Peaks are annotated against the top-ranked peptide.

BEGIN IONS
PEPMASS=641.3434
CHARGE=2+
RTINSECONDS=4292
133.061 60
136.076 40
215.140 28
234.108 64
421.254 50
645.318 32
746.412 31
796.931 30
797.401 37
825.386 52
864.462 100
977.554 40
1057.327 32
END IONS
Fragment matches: y1 133.061, y2 234.108, b4 421.254, b8 864.462, b9 977.554
Top hit: HGIILNSEIATN (fairly confident, 90%)
Modified residues: none | Bond coverage: 5 of 11 | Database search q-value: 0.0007 | Protein: Leucine-rich repeat flightless-interacting protein 1 (Lrrfip1, Q3UZ39) | Residues: 195-206 | Species: Mus musculus | Precursor neutral mass: 1280.672 Da | Termini: one end was not made by the enzyme | Stretches of unproven order: H1-I4, L5-E8

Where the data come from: The sample derives from Mus musculus. The protein sample was treated with trypsin for digestion. Run on Orbitrap Exploris 480, fragmented with HCD.